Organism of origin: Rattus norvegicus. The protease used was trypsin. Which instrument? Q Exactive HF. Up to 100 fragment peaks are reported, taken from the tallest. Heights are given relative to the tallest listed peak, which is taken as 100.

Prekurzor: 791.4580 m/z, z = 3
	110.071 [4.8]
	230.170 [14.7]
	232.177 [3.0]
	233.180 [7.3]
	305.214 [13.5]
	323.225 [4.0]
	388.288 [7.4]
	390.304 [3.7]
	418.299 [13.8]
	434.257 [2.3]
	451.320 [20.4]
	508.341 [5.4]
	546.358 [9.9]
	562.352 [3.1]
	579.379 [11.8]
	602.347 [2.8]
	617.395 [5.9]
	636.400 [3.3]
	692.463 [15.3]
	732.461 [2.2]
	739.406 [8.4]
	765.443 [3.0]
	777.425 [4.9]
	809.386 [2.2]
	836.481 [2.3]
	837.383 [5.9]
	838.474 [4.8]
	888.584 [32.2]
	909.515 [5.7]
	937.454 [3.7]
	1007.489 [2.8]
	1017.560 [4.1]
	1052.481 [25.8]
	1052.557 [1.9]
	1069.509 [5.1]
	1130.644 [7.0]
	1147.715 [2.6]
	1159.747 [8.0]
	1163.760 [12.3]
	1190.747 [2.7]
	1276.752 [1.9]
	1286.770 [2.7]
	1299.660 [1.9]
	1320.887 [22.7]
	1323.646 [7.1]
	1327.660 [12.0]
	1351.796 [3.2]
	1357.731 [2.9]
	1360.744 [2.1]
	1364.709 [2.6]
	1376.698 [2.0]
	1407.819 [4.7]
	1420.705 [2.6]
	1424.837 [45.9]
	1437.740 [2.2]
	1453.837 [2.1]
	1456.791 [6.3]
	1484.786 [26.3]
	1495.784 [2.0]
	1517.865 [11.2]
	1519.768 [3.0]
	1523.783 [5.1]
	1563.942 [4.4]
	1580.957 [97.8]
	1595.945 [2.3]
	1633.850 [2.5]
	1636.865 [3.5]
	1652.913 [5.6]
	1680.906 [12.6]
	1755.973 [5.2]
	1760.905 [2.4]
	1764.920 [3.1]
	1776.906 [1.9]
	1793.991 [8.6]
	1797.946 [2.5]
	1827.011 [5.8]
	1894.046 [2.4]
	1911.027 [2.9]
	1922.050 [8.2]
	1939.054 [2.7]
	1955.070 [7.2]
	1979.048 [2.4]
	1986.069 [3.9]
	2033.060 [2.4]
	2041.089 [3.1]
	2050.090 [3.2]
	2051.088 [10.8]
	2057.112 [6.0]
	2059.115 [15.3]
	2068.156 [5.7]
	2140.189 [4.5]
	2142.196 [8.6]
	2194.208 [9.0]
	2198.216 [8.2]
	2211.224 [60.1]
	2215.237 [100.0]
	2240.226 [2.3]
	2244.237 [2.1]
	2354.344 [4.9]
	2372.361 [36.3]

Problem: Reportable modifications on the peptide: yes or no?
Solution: Yep: a TMTpro tag on the N-terminus, carbamidomethylation on C4, carbamidomethylation on C5, a TMTpro tag on K7 and a TMTpro tag on K12.

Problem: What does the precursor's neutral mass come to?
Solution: First m/z − 1.00728, then × 3: 2371.352 Da.

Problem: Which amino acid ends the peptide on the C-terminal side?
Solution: Lysine, written K.

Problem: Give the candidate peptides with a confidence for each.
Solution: (+304.21)-LQAC(+57.02)C(+57.02)DK(+304.21)PVLQK(+304.21)
Posterior probability: 99%

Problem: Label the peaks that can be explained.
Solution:
305.214  intact tag
390.304  a1
418.299  b1
451.320  y1
546.358  b2
562.352  y2-NH3
579.379  y2
617.395  b3
692.463  y3
777.425  b4
888.584  y5
937.454  b5
1052.481  b6
1320.887  y6
1456.791  a7
1484.786  b7
1595.945  y8
1652.913  a9
1680.906  b9
1755.973  y9
1793.991  b10
1827.011  y10
1894.046  a11
1922.050  b11
1955.070  y11
2372.361  parent

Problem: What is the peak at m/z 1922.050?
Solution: Peak at m/z 1922.050, assigned b11: the first 11 residues (LQACCDKPVLQ), charge 1+.

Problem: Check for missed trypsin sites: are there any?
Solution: No site was missed.